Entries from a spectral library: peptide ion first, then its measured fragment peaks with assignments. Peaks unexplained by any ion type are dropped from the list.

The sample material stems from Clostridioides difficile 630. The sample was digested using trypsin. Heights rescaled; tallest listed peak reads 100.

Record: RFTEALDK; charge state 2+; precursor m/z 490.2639
446.260 2 y4
534.266 5 b4
605.304 7 b5
690.393 10 a6
701.361 2 b6-NH3
718.388 28 b6
815.404 1 b7-H2O
816.387 6 b7-NH3
823.420 4 y7
833.414 100 b7
Confidence in the match: very strong